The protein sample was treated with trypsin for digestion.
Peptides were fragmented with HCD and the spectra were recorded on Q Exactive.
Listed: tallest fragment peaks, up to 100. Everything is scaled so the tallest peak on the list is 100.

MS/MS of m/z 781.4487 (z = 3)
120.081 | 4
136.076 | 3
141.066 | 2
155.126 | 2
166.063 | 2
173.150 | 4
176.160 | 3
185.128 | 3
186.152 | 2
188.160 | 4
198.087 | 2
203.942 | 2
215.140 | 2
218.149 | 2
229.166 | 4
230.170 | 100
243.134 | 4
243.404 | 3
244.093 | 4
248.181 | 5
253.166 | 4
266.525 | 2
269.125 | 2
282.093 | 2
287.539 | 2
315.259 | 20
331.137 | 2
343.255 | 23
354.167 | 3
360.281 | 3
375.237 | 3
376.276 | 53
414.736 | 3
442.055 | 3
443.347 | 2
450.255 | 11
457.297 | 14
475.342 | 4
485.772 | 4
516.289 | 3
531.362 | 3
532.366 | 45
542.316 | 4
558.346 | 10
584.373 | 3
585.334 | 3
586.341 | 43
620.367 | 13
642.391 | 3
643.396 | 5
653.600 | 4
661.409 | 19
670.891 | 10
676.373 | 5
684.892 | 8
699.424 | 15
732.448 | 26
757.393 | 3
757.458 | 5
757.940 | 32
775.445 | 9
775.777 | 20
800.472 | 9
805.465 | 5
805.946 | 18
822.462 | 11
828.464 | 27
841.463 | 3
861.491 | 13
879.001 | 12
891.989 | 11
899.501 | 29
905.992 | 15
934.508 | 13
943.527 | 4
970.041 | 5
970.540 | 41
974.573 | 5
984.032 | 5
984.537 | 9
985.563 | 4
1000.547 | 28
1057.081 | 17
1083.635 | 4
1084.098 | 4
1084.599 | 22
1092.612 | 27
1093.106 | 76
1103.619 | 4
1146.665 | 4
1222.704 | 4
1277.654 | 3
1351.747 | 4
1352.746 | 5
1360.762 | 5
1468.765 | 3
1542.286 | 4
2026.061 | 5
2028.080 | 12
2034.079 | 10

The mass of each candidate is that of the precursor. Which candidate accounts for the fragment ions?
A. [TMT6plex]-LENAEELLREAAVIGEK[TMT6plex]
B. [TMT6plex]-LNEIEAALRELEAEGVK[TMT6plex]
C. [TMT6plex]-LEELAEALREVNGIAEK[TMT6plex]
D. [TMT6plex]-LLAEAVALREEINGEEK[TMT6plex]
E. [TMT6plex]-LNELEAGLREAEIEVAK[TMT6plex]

Answer B: [TMT6plex]-LNEIEAALRELEAEGVK[TMT6plex]. A count of matched b and y ions gives 7 for A, 28 for B, 5 for C, 5 for D and 13 for E.

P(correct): 99%
Fragment ions: 376.276 y1 +K[TMT6plex], 475.342 y2 +V, 532.366 y3 +G, 661.409 y4 +E, 732.448 y5 +A, 861.491 y6 +E, 974.573 y7 +L, 1103.619 y8 +E, 757.940 y12++, 822.462 y13++ +E, 879.001 y14++ +I, 943.527 y15++ +E, 1000.547 y16++ +N, 343.255 b1 +[TMT6plex]-L, 457.297 b2 +N, 586.341 b3 +E, 699.424 b4 +I, 828.464 b5 +E, 899.501 b6 +A, 970.540 b7 +A, 1083.635 b8 +L, 620.367 b9++ +R, 684.892 b10++ +E, 805.946 b12++ +LE, 841.463 b13++ +A, 905.992 b14++ +E, 934.508 b15++ +G, 984.032 b16++ +V, 643.396 y4-H2O, 1222.704 b9-NH3, 1351.747 b10-NH3, 676.373 b10-NH3++, 315.259 a1, 558.346 a3, 800.472 a5, 775.445 parent-H2O+++, 775.777 parent-NH3+++, 185.128 internal AL, 215.140 internal EI-CO, 243.134 internal EI, 244.093 internal NE, 230.170 intact tag, 984.537 b16++ M+1, 1352.746 b10-NH3 M+1
Probably co-isolated: [TMT6plex]-SLFLDLVELQR/2 at m/z 781.46, with 757.458 y6, 805.465 b5, 985.563 y8, 1146.665 b8